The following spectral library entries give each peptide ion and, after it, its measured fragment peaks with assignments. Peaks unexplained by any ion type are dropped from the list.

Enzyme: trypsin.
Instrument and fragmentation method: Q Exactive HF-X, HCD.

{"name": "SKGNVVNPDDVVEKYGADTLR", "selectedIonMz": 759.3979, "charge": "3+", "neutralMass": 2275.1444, "peaks": [[136.078, 16.6, "Y immonium"], [172.074, 13.5, "internal GN"], [175.122, 25.8, "y1"], [198.126, 18.0, "b2-H2O"], [214.122, 13.5, "internal NV"], [216.137, 55.8, "b2"], [240.138, 29.2, "internal EK-H2O"], [258.148, 10.7, "internal EK"], [271.144, 31.4, "internal GNV"], [328.119, 16.2, "internal PDD"], [357.218, 9.9, "internal VEK"], [387.203, 14.1, "b4"], [389.257, 37.0, "y3"], [442.165, 8.5, "internal NPDD"], [458.279, 13.7, "a5"], [462.258, 22.1, "y8^2+"], [469.247, 15.4, "b5-NH3"], [486.274, 29.6, "b5"], [513.753, 9.7, "b10^2+"], [526.779, 9.0, "y9^2+"], [563.286, 8.5, "b11^2+"], [575.327, 12.2, "y5"], [576.319, 14.7, "y10^2+"], [585.345, 29.0, "b6"], [625.848, 19.8, "y11^2+"], [632.345, 80.4, "y6"], [683.365, 18.9, "y12^2+"], [699.388, 23.2, "b7"], [730.385, 11.6, "y20^3+"], [741.392, 20.3, "b14^2+"], [753.725, 14.1, "precursor-NH3^3+"], [789.405, 80.0, "y14^2+"], [795.411, 100.0, "y7"], [837.920, 9.5, "y15-NH3^2+"], [846.427, 60.2, "y15^2+"], [895.962, 59.9, "y16^2+"], [923.508, 35.6, "y8"], [945.492, 18.6, "y17^2+"], [1002.520, 11.7, "y18^2+"], [1026.499, 27.3, "b10"], [1031.031, 57.5, "y19^2+"], [1052.551, 43.1, "y9"], [1125.567, 23.6, "b11"], [1151.621, 24.2, "y10"]]}
Estimated probability: 99%

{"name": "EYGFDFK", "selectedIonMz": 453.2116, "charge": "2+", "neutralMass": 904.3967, "peaks": [[102.057, 3.9, "a1"], [120.083, 100.0, "F immonium"], [129.104, 15.5, "y1-H2O"], [130.088, 9.3, "y1-NH3"], [136.078, 77.2, "Y immonium"], [147.115, 23.9, "y1"], [265.122, 17.4, "a2"], [275.106, 15.7, "b2-H2O"], [276.174, 4.0, "y2-H2O"], [294.185, 38.3, "y2"], [320.129, 16.7, "internal GFD"], [409.214, 21.6, "y3"], [556.285, 6.7, "y4"], [613.306, 45.1, "y5"]]}
Estimated probability: 99%